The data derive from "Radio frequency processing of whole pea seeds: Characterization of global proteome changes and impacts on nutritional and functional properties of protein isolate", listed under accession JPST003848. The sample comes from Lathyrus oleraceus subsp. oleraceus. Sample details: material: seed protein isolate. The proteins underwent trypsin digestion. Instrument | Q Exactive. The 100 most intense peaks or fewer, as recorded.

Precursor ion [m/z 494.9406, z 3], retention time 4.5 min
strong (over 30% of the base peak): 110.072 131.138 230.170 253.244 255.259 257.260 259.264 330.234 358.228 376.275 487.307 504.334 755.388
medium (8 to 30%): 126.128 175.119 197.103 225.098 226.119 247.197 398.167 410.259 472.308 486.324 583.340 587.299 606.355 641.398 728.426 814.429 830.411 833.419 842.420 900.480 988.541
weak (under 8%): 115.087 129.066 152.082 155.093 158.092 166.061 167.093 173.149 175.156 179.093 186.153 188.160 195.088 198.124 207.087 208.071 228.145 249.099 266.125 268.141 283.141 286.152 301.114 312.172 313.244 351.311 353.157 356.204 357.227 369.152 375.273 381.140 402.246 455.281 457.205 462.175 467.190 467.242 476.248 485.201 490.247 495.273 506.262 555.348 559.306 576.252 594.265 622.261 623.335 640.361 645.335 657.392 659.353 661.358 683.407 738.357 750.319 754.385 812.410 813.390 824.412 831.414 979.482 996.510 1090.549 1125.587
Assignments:
376.28: y1 +K(tmt)
504.33: y2 +Q
641.40: y3 +H
728.43: y4 +S
900.48: y6 +GD
1125.59: y8 +PQ
358.23: b1 +(tmt)-Q
455.28: b2 +P
583.34: b3 +Q
640.36: b4 +G
755.39: b5 +D
842.42: b6 +S
979.48: b7 +H
490.25: b7²⁺
486.32: y2-H2O
487.31: y2-NH3
356.20: y4-NH3²⁺
506.26: y7-NH3²⁺
623.34: b4-NH3
738.36: b5-NH3
824.41: b6-H2O
330.23: a1
555.35: a3
814.43: a6
197.10: int(SH-CO)
198.12: int(PQ-CO)
207.09: int(SH-H2O)
225.10: int(SH)
226.12: int(PQ)
266.13: int(HQ)
283.14: int(PQG)
301.11: int(QGD)
353.16: int(SHQ)
398.17: int(PQGD)
485.20: int(PQGDS)
622.26: int(PQGDSH)
110.07: imm H
230.17: whole tag
126.13: tag reporter
131.14: tag reporter
Possible sequences:
  (tmt)-QPQGDSHQK(tmt), probability 99%
Modifications: a TMT 6/10/11-plex tag on the N-terminus and a TMT 6/10/11-plex tag on K9
Molecular formula: C57[13C]8H105N17[15N]2O20
Theoretical neutral mass: 1481.7992 Da
Intensity explained: 61%
Cleavages seen: 8 of 8
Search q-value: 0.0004
Protein match: Cupin type-1 domain-containing protein (KIW84_061509, A0A9D4W585)
Location: 127-135
Organism: Pisum sativum
Measured neutral mass: 1481.800 Da
Residues the ladder does not order: none